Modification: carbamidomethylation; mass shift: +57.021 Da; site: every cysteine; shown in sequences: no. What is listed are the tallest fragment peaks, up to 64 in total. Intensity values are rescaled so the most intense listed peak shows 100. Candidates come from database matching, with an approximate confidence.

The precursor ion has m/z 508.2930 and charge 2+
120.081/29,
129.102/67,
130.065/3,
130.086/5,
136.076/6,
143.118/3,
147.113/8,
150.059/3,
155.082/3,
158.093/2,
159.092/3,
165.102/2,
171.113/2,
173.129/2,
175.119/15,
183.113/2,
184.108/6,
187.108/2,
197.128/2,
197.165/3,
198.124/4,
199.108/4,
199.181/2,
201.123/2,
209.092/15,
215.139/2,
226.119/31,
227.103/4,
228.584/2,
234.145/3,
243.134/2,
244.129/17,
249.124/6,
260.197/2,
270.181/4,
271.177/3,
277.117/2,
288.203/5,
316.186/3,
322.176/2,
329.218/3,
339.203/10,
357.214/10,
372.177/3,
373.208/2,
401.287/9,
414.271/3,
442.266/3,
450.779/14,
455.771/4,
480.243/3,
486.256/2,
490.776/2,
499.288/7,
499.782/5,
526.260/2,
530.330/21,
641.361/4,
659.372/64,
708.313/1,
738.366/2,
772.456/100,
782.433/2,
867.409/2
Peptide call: DKLEEILR
Probability correct: 98%
PTMs: none; Molecular formula: C44H78N12O15; Monoisotopic mass: 1014.5710 Da; Error: +0.5 ppm; Matched intensity: 60%; Measured neutral mass: 1014.571 Da; Order not fixed by the main ion series: none
Peak identities: 158.093 y1-NH3; 175.119 y1; 215.139 internal LE-CO; 226.119 b2-H2O; 227.103 b2-NH3; 243.134 internal LE; 244.129 b2; 271.177 y2-NH3; 288.203 y2; 329.218 a3; 339.203 b3-H2O; 357.214 b3; 372.177 internal LEE; 401.287 y3; 442.266 y7-NH3++; 450.779 y7++; 486.256 b4; 499.288 precursor-H2O++; 499.782 precursor-NH3++; 530.330 y4; 641.361 y5-H2O; 659.372 y5; 772.456 y6

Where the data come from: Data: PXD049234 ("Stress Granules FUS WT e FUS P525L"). The sample was obtained from Homo sapiens. Protease for the digest: trypsin. Fragment spectra were generated by HCD and measured on Orbitrap Exploris 480.